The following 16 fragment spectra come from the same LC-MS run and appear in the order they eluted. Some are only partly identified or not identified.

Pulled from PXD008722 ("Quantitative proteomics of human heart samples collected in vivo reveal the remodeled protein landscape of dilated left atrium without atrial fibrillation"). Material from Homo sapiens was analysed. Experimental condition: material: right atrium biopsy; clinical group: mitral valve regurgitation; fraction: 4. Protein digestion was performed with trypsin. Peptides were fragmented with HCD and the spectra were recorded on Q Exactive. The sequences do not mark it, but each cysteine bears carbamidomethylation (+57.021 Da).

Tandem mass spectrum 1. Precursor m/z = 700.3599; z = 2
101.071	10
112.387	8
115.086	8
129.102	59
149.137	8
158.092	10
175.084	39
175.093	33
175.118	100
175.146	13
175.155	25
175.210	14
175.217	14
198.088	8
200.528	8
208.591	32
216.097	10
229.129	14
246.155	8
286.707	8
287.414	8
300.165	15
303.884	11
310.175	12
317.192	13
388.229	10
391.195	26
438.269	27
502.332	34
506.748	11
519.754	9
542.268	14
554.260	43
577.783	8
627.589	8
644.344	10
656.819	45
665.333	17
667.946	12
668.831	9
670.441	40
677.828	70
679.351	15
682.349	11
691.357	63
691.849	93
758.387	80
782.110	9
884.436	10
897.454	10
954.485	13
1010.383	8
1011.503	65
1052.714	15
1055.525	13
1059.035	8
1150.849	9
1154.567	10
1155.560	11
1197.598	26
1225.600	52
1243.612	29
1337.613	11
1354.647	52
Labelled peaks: -
Top candidate: not identified

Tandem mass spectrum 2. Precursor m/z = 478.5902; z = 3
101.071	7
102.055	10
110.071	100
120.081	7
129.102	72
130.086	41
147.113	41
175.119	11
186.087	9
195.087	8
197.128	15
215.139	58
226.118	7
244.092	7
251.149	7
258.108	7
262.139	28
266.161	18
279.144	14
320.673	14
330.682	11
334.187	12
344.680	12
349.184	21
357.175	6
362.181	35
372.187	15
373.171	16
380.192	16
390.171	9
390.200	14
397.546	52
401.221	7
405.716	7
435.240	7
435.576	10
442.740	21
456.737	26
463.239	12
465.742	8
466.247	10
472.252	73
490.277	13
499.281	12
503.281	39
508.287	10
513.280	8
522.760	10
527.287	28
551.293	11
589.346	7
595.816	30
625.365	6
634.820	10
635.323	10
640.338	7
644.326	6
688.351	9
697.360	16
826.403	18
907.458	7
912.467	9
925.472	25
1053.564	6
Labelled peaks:
* 101.071 = Imm-Q
* 102.055 = a1
* 110.071 = Imm-H
* 129.102 = y1-H2O
* 130.086 = y1-NH3
* 147.113 = y1
* 195.087 = int. GH
* 215.139 = a2
* 244.092 = int. QD
* 251.149 = int. LH
* 262.139 = y2
* 266.161 = int. HK
* 320.673 = y5^2+
* 349.184 = y6^2+
* 357.175 = int. IQD
* 362.181 = b3-H2O
* 372.187 = y3-H2O
* 373.171 = y3-NH3
* 380.192 = b3
* 390.200 = y3
* 397.546 = y10^3+
* 435.240 = y11^3+
* 435.576 = y11^3+ isotope
* 456.737 = b8-H2O^2+
* 463.239 = y8^2+
* 465.742 = b8^2+
* 466.247 = b8^2+ isotope
* 472.252 = precursor-H2O^3+
* 490.277 = b4-H2O
* 503.281 = y4
* 508.287 = b4
* 513.280 = b9-H2O^2+
* 527.287 = y9^2+
* 589.346 = b5-H2O
* 595.816 = y10^2+
* 634.820 = b11-H2O^2+
* 635.323 = b11-H2O^2+ isotope
* 640.338 = y5
* 697.360 = y6
* 826.403 = y7
* 907.458 = y8-H2O
* 912.467 = b8-H2O
* 925.472 = y8
* 1053.564 = y9
Top candidate: ELHKVEGHIQDK selected as M+1 - 99%

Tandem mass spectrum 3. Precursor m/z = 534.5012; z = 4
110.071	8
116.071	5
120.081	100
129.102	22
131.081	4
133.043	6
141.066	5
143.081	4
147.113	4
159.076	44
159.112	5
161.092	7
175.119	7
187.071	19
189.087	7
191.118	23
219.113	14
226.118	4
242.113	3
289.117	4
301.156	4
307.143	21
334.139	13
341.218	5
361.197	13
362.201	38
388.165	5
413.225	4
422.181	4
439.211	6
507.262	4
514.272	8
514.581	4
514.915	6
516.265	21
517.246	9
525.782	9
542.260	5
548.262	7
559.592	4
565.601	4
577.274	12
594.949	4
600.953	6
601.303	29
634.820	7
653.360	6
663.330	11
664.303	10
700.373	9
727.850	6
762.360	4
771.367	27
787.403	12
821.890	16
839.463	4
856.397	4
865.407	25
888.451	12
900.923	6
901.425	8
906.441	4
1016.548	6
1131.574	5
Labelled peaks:
* 110.071 = Imm-H
* 120.081 = Imm-F
* 159.076 = a2
* 161.092 = int. ST-CO
* 175.119 = y1
* 187.071 = b2
* 189.087 = int. ST
* 191.118 = int. AF-CO
* 219.113 = int. AF
* 301.156 = y5^2+
* 334.139 = b3
* 413.225 = y3
* 514.272 = y4
* 514.581 = y14^3+
* 514.915 = y14^3+ isotope
* 548.262 = y15^3+
* 577.274 = y16^3+
* 600.953 = y17^3+
* 601.303 = y5
* 634.820 = y11^2+
* 663.330 = y12^2+
* 700.373 = y6
* 727.850 = y13^2+
* 762.360 = y14-H2O^2+
* 771.367 = y14^2+
* 787.403 = y7
* 821.890 = y15^2+
* 856.397 = y16-H2O^2+
* 865.407 = y16^2+
* 888.451 = y8
* 900.923 = y17^2+
* 901.425 = y17^2+ isotope
* 1016.548 = y9
* 1131.574 = y10
Top candidate: DAFASTSEGHDKTSVSTHTR selected as M+1 - 99%

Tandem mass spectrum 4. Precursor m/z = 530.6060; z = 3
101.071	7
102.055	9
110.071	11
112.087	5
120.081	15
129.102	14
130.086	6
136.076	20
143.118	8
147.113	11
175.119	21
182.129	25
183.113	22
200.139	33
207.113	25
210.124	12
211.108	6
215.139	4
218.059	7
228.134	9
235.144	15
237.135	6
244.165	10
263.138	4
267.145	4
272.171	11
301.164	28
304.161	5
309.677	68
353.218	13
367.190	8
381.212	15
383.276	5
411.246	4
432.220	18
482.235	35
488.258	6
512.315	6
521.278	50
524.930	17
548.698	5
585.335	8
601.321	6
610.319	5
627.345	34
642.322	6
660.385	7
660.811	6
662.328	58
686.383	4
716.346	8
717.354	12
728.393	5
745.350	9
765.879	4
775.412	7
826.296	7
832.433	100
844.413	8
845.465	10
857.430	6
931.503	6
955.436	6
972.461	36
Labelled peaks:
* 102.055 = Imm-E
* 112.087 = Imm-R-NH3
* 175.119 = y1
* 272.171 = y2
* 301.164 = y4-NH3^2+
* 309.677 = y4^2+
* 367.190 = y5^2+
* 383.276 = b3
* 411.246 = y3-NH3
* 482.235 = y7^2+
* 512.315 = b4
* 524.930 = precursor-NH3^3+
* 601.321 = y4-NH3
* 610.319 = b5-NH3
* 627.345 = b5
* 660.811 = y10^2+
* 716.346 = y5-NH3
* 717.354 = y11^2+
* 728.393 = b6
* 844.413 = y6-H2O
* 857.430 = b7
* 955.436 = b8-NH3
* 972.461 = b8
Top candidate: RLIEDTEDW[+3.9949]RPR - 90%

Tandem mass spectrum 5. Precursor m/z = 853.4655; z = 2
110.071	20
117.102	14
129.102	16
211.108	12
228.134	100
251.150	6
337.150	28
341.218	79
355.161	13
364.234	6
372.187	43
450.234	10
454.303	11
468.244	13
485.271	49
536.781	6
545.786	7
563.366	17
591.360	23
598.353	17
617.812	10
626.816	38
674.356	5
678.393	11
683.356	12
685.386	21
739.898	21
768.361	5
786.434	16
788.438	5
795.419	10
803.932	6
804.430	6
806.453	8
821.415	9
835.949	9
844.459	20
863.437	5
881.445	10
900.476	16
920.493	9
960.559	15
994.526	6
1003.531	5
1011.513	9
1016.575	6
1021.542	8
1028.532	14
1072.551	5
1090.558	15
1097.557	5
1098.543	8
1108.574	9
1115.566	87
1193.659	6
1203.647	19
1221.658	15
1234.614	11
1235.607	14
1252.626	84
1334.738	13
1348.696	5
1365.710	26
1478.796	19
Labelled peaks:
* 110.071 = Imm-H
* 129.102 = y1-H2O
* 211.108 = b2-NH3
* 228.134 = b2
* 251.150 = int. LH
* 341.218 = b3
* 355.161 = y3-NH3
* 364.234 = int. LLH
* 372.187 = y3
* 454.303 = b4
* 468.244 = y4-NH3
* 485.271 = y4
* 545.786 = b10-H2O^2+
* 563.366 = a5
* 591.360 = b5
* 598.353 = y5
* 617.812 = y11-H2O^2+
* 626.816 = y11^2+
* 674.356 = y12-H2O^2+
* 678.393 = b6
* 683.356 = y12^2+
* 685.386 = y6
* 739.898 = y13^2+
* 786.434 = y7
* 788.438 = b7-H2O
* 795.419 = y14-NH3^2+
* 803.932 = y14^2+
* 804.430 = y14^2+ isotope
* 806.453 = b7
* 844.459 = precursor-H2O^2+
* 900.476 = y8
* 920.493 = b8
* 1003.531 = b9-H2O
* 1011.513 = y9-NH3
* 1021.542 = b9
* 1028.532 = y9
* 1090.558 = b10-H2O
* 1097.557 = y10-H2O
* 1098.543 = y10-NH3
* 1108.574 = b10
* 1115.566 = y10
* 1193.659 = a11
* 1203.647 = b11-H2O
* 1221.658 = b11
* 1234.614 = y11-H2O
* 1235.607 = y11-NH3
* 1252.626 = y11
* 1334.738 = b12
* 1365.710 = y12
* 1478.796 = y13
Top candidate: VQLLHSQNTSLIN[-17.0265]QK - 55%; VQLLHSQNTSLINQ[-17.0265]K - 20%
The doubt is over which residue is modified.

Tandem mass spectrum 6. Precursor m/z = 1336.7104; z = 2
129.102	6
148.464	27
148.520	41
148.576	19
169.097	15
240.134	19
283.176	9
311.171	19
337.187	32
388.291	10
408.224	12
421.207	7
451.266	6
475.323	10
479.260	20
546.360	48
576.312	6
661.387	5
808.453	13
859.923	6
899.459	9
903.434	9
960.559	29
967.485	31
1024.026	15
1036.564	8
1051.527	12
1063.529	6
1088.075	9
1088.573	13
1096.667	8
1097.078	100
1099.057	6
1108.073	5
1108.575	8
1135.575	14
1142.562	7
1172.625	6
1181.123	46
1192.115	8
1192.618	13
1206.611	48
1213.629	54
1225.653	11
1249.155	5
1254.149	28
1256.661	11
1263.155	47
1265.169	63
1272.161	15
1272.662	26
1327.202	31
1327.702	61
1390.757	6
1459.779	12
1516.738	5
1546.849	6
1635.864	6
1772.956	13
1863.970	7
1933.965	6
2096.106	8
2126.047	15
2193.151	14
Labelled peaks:
* 129.102 = y1-H2O
* 169.097 = int. AP
* 240.134 = b3
* 283.176 = a4
* 311.171 = b4
* 337.187 = int. APAP
* 388.291 = y3
* 408.224 = b5
* 421.207 = int. PPPE
* 451.266 = a6
* 475.323 = y4
* 479.260 = b6
* 546.360 = y5
* 576.312 = b7
* 661.387 = y6
* 808.453 = y7
* 899.459 = b10
* 1036.564 = y9
* 1063.529 = b20^2+
* 1088.075 = y19-H2O^2+
* 1088.573 = y19-NH3^2+
* 1097.078 = y19^2+
* 1099.057 = b21^2+
* 1142.562 = b22^2+
* 1181.123 = y21^2+
* 1206.611 = b23^2+
* 1254.149 = b24-H2O^2+
* 1256.661 = y23-NH3^2+
* 1263.155 = b24^2+
* 1265.169 = y23^2+
* 1327.202 = precursor-H2O^2+
* 1327.702 = precursor-NH3^2+
* 1390.757 = y12
* 1546.849 = y13
* 1772.956 = y15
* 1863.970 = b18
* 2096.106 = y18
* 2126.047 = b20
* 2193.151 = y19
Top candidate: AAPAPAPPPEPERPKEVEFDASKIK selected as M+1 - 99%

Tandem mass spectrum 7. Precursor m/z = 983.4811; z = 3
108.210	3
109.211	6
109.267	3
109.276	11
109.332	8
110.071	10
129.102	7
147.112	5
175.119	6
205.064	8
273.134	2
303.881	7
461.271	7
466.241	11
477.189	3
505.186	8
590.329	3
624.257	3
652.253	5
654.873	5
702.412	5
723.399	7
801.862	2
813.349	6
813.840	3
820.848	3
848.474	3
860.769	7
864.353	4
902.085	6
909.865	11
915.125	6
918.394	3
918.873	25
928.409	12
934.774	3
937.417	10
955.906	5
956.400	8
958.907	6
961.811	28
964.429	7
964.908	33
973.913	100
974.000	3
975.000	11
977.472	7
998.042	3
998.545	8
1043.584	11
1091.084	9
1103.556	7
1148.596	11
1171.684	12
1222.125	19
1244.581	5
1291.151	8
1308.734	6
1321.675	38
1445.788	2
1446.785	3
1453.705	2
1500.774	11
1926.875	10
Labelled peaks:
* 110.071 = Imm-H
* 129.102 = y1-H2O
* 147.112 = y1
* 205.064 = b2
* 461.271 = y4
* 477.189 = a4
* 505.186 = b4
* 624.257 = a5
* 652.253 = b5
* 654.873 = y12^2+
* 702.412 = y6
* 723.399 = y13^2+
* 848.474 = y15^2+
* 860.769 = y23^3+
* 915.125 = y24^3+
* 961.811 = precursor-CH4SO^3+
* 977.472 = precursor-NH3^3+
* 998.042 = y18^2+
* 998.545 = y18^2+ isotope
* 1043.584 = y10
* 1091.084 = y20^2+
* 1148.596 = y21^2+
* 1171.684 = y11
* 1222.125 = y22^2+
* 1308.734 = y12
* 1445.788 = y13
* 1446.785 = y13 isotope
Top candidate: GM[+15.9949]YHFDADAVEHLHHKGNAVLQSQVK selected as M+1 - 98%

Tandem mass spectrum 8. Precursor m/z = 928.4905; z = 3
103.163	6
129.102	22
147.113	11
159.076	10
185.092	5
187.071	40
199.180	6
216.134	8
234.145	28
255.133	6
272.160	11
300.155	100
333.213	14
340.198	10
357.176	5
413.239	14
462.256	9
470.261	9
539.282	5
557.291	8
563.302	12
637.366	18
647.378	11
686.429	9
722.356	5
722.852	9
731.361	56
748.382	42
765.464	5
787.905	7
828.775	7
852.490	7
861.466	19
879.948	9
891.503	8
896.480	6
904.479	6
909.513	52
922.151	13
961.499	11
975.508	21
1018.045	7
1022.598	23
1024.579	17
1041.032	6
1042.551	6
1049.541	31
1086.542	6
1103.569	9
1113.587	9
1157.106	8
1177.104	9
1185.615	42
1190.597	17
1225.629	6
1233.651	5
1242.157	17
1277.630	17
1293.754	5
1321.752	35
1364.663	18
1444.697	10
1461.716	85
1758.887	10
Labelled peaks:
* 129.102 = y1-H2O
* 147.113 = y1
* 159.076 = a2
* 185.092 = int. PS
* 187.071 = b2
* 216.134 = y2-H2O
* 234.145 = y2
* 272.160 = a3
* 300.155 = b3
* 333.213 = y3
* 340.198 = int. KPN
* 413.239 = b4
* 462.256 = y4
* 470.261 = b5
* 539.282 = b6-H2O
* 557.291 = b6
* 563.302 = y5
* 637.366 = int. PNKPSL
* 722.356 = y14-H2O^2+
* 722.852 = y14-NH3^2+
* 731.361 = y14^2+
* 748.382 = y7
* 787.905 = y15^2+
* 861.466 = y8
* 879.948 = y17^2+
* 896.480 = b9
* 904.479 = b18^2+
* 922.151 = precursor-H2O^3+
* 961.499 = b19^2+
* 975.508 = y9
* 1018.045 = b20^2+
* 1024.579 = b10
* 1041.032 = y20-NH3^2+
* 1049.541 = y20^2+
* 1086.542 = y10-NH3
* 1103.569 = y10
* 1113.587 = y21^2+
* 1157.106 = y22^2+
* 1177.104 = y23-NH3^2+
* 1185.615 = y23^2+
* 1190.597 = y11
* 1225.629 = b24^2+
* 1233.651 = y24-NH3^2+
* 1242.157 = y24^2+
* 1277.630 = y12
* 1293.754 = a13
* 1321.752 = b13
* 1364.663 = y13
* 1444.697 = y14-NH3
* 1461.716 = y14
* 1758.887 = y17
Top candidate: DALLGSKPNKPSLPSSSQNLGQTEVSK selected as M+1 - 99%

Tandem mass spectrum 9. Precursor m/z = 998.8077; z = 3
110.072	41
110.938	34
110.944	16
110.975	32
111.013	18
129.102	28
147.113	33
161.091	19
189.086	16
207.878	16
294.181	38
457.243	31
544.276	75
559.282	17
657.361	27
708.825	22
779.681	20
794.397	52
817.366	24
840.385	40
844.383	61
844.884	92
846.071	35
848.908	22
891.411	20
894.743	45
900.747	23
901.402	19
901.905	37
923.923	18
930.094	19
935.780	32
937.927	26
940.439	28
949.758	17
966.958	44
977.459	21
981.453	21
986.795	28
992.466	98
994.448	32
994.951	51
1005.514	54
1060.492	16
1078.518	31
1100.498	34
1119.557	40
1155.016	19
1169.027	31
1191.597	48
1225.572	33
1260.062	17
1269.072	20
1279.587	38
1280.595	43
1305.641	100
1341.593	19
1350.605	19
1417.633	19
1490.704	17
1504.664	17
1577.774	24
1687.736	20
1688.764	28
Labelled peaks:
* 110.072 = Imm-H
* 129.102 = y1-H2O
* 147.113 = y1
* 161.091 = a2
* 189.086 = b2
* 294.181 = y2
* 457.243 = y3
* 544.276 = y4
* 657.361 = y5
* 708.825 = y11^2+
* 844.383 = y14^2+
* 844.884 = y14^2+ isotope
* 901.402 = y15^2+
* 901.905 = y15^2+ isotope
* 977.459 = b9
* 992.466 = precursor-NH3^3+
* 994.448 = b18^2+
* 994.951 = b18^2+ isotope
* 1005.514 = y8
* 1078.518 = b10
* 1119.557 = y9
* 1191.597 = b11
* 1260.062 = b23-NH3^2+
* 1279.587 = y10
* 1280.595 = y10 isotope
* 1305.641 = b12
* 1341.593 = b24-NH3^2+
Top candidate: TSPGDRVTYTINPSSHCNPNHLSYFK selected as M+2 - 98%

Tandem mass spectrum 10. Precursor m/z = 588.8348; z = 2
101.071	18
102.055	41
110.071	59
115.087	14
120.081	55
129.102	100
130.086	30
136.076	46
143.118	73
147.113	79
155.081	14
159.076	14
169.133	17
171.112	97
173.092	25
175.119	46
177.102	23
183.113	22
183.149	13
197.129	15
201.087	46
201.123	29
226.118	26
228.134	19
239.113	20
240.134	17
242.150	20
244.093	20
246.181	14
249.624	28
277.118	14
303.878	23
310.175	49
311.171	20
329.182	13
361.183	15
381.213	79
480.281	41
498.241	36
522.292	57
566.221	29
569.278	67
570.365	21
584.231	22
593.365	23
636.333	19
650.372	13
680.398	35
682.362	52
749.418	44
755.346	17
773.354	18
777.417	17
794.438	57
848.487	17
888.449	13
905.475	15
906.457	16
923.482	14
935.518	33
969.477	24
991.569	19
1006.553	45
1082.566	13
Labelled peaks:
* 129.102 = y1-H2O
* 130.086 = y1-NH3
* 136.076 = Imm-Y
* 143.118 = a2
* 147.113 = y1
* 171.112 = b2
* 242.150 = b3
* 246.181 = y2
* 311.171 = b4-H2O
* 329.182 = b4
* 522.292 = y4
* 636.333 = y5
* 749.418 = y6
* 848.487 = y7
* 935.518 = y8
* 1006.553 = y9
Top candidate: VAASVLNP[+15.9949]YVK - 75%

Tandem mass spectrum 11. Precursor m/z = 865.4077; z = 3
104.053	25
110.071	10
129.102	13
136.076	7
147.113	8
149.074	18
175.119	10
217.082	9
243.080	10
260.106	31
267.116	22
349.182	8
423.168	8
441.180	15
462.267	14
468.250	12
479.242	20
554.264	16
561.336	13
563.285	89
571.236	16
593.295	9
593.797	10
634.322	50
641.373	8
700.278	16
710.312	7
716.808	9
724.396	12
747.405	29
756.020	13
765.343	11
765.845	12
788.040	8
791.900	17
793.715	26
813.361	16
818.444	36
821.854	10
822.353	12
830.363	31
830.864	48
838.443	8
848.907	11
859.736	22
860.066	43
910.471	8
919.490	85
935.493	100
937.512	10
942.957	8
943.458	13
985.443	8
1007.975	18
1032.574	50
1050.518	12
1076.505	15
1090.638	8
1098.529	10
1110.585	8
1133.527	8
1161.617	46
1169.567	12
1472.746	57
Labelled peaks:
* 110.071 = Imm-H
* 136.076 = Imm-Y
* 175.119 = y1
* 217.082 = b2
* 349.182 = y3
* 462.267 = y4
* 468.250 = y8^2+
* 561.336 = y5
* 710.312 = b6
* 724.396 = y6
* 765.343 = y14^2+
* 765.845 = y14^2+ isotope
* 821.854 = b15-NH3^2+
* 822.353 = b15-NH3^2+ isotope
* 830.363 = b15^2+
* 830.864 = b15^2+ isotope
* 838.443 = y7
* 859.736 = precursor-NH3^3+
* 860.066 = precursor-NH3^3+ isotope
* 935.493 = y8
* 942.957 = y17^2+
* 943.458 = y17^2+ isotope
* 1050.518 = y9
Top candidate: TDLNHENLKGGDDLDPNYVLSSR plus a sodium ion in place of a proton (+21.982 Da), site not determined - 90%

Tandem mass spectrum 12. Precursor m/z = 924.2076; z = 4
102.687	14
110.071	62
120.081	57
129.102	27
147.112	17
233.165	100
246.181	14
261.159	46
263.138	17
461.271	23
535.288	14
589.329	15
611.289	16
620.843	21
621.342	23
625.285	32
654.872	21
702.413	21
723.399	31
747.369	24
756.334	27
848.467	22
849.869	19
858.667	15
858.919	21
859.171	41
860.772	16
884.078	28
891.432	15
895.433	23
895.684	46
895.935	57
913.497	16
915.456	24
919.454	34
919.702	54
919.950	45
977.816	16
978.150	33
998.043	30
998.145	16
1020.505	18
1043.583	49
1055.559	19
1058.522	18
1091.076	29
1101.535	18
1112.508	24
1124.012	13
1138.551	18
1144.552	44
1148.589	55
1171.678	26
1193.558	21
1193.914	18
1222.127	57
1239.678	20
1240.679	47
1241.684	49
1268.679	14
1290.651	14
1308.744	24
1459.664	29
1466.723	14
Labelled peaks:
* 110.071 = Imm-H
* 120.081 = Imm-F
* 129.102 = y1-H2O
* 147.112 = y1
* 233.165 = a2
* 246.181 = y2
* 261.159 = b2
* 461.271 = y4
* 589.329 = y5
* 625.285 = b10^2+
* 654.872 = y12^2+
* 702.413 = y6
* 723.399 = y13^2+
* 756.334 = b12^2+
* 848.467 = y15^2+
* 858.667 = y30^4+
* 858.919 = y30^4+ isotope
* 859.171 = y30^4+ 2nd isotope
* 860.772 = y23^3+
* 895.433 = y31^4+
* 895.684 = y31^4+ isotope
* 895.935 = y31^4+ 2nd isotope
* 919.454 = precursor-NH3^4+
* 919.702 = precursor-NH3^4+ isotope
* 919.950 = precursor-NH3^4+ 2nd isotope
* 977.816 = y26^3+
* 978.150 = y26^3+ isotope
* 998.043 = y18^2+
* 1020.505 = y27^3+
* 1043.583 = y10
* 1055.559 = y19^2+
* 1058.522 = y28^3+
* 1091.076 = y20^2+
* 1101.535 = y29^3+
* 1112.508 = b9
* 1124.012 = b19^2+
* 1144.552 = y30^3+
* 1148.589 = y21^2+
* 1171.678 = y11
* 1222.127 = y22^2+
* 1290.651 = y23^2+
* 1308.744 = y12
Top candidate: LFEENKGMYHFDADAVEHLHHKGNAVLQSQVK selected as M+2 - 99%

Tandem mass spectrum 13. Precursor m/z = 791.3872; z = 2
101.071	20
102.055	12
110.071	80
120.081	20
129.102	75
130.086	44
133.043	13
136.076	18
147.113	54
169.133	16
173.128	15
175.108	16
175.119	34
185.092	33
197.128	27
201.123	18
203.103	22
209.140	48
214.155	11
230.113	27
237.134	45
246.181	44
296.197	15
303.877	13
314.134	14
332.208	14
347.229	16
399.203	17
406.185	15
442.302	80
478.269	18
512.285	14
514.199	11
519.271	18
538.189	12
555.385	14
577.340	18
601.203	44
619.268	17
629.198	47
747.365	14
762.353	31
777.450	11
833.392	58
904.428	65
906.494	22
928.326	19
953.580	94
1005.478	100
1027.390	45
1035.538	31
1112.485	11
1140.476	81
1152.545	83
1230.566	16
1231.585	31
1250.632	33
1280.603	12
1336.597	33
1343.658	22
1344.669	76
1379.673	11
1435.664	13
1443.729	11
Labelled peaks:
* 101.071 = Imm-Q
* 102.055 = Imm-E
* 129.102 = y1-H2O
* 130.086 = y1-NH3
* 147.113 = y1
* 175.108 = a2
* 185.092 = b2-H2O
* 203.103 = b2
* 314.134 = b3-H2O
* 347.229 = y3
* 478.269 = y4
* 577.340 = y5
* 777.450 = y7
* 906.494 = y8
* 1035.538 = y9
* 1250.632 = y11
* 1379.673 = y12
* 1435.664 = b13
Top candidate: TTESQEETVVMSLK - 85%

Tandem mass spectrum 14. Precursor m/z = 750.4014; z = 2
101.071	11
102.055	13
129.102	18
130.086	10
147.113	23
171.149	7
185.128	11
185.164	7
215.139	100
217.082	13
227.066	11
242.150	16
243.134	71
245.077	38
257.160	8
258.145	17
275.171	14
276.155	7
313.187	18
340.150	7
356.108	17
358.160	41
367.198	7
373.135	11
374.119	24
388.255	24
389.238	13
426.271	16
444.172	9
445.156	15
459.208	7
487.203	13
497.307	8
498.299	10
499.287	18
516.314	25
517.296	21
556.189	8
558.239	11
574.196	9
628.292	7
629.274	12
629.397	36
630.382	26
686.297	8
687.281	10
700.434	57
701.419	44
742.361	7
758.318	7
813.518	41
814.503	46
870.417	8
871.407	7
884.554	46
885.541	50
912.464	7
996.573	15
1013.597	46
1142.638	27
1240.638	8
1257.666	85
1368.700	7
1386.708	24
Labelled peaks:
* 101.071 = Imm-Q
* 102.055 = Imm-E
* 129.102 = y1-H2O
* 130.086 = y1-NH3
* 147.113 = y1
* 185.128 = int. AL
* 215.139 = a2
* 217.082 = int. ED-CO
* 227.066 = int. ED-H2O
* 242.150 = int. LQ
* 243.134 = b2
* 245.077 = int. ED
* 257.160 = y2-H2O
* 258.145 = y2-NH3
* 275.171 = y2
* 313.187 = int. QAL
* 340.150 = b3-H2O
* 356.108 = int. EDE-H2O
* 358.160 = b3
* 373.135 = int. DEQ
* 374.119 = int. EDE
* 388.255 = y3
* 444.172 = int. DEQA
* 459.208 = a4
* 487.203 = b4
* 499.287 = y4-H2O
* 517.296 = y4
* 630.382 = y5
* 686.297 = b6
* 701.419 = y6
* 814.503 = y7
* 870.417 = b8
* 885.541 = y8
* 996.573 = y9-NH3
* 1013.597 = y9
* 1142.638 = y10
* 1240.638 = y11-NH3
* 1257.666 = y11
* 1368.700 = y12-H2O
* 1386.708 = y12
Top candidate: IEDEQALAIQ[+0.9840]LQK - 50%; IEDEQ[+0.9840]ALAIQLQK - 25%
The doubt is over which residue is modified.

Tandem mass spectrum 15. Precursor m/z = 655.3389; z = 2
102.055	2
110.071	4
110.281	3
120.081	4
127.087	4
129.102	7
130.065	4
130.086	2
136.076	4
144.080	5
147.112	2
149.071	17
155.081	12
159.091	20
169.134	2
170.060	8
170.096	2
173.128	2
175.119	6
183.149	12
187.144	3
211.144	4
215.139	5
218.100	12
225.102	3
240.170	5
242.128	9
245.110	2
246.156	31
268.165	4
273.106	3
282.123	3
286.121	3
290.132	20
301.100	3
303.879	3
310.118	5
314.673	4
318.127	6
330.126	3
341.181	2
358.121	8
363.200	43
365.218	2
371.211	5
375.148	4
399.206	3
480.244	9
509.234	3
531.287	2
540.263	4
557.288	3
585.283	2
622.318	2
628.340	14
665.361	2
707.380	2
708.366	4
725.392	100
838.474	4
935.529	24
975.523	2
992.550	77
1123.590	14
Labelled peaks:
* 127.087 = int. GP-CO
* 155.081 = int. GP
* 159.091 = Imm-W
* 175.119 = y1
* 183.149 = int. PI-CO
* 211.144 = int. PI
* 246.156 = y2
* 268.165 = int. GPI
* 286.121 = int. MGP
* 290.132 = a2
* 314.673 = y6^2+
* 318.127 = b2
* 363.200 = y7^2+
* 365.218 = int. GPIP
* 375.148 = b3
* 399.206 = int. MGPI
* 480.244 = int. PPAVN[+0.9840]
* 531.287 = y5
* 557.288 = a5
* 585.283 = b5
* 628.340 = y6
* 708.366 = y7-NH3
* 725.392 = y7
* 838.474 = y8
* 935.529 = y9
* 975.523 = y10-NH3
* 992.550 = y10
* 1123.590 = y11
Top candidate: WMGPIPPAVN[+0.9840]AR - 98%

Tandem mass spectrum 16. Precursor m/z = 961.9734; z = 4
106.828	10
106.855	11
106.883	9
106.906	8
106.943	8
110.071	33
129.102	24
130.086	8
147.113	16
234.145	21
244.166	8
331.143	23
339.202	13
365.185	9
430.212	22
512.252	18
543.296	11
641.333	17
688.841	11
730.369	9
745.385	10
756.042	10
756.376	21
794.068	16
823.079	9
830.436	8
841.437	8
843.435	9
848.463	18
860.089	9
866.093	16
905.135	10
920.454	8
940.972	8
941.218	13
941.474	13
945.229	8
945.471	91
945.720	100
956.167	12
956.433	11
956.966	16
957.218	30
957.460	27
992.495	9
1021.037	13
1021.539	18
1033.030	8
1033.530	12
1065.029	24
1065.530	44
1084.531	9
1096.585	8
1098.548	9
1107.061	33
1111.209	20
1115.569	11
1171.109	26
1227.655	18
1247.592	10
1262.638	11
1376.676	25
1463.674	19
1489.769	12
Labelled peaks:
* 110.071 = Imm-H
* 129.102 = y1-H2O
* 130.086 = y1-NH3
* 147.113 = y1
* 234.145 = y2
* 365.185 = y3
* 512.252 = y4
* 756.042 = b19^3+
* 756.376 = b19^3+ isotope
* 941.474 = b16-H2O^2+
* 956.433 = y8
* 956.966 = precursor-NH3^4+
* 957.218 = precursor-NH3^4+ isotope
* 957.460 = precursor-NH3^4+ 2nd isotope
* 992.495 = b17-NH3^2+
* 1065.029 = b18^2+
* 1065.530 = b18^2+ isotope
* 1084.531 = y9
* 1247.592 = y10
* 1463.674 = y12
Top candidate: IM[+15.9949]AEREDEELLRPVTTTQHLSEYKSELDFMSK selected as M+3 - 75%; IMAEREDEELLRP[+15.9949]VTTTQHLSEYKSELDFMSK selected as M+3 - 10%
The doubt is over which residue is modified.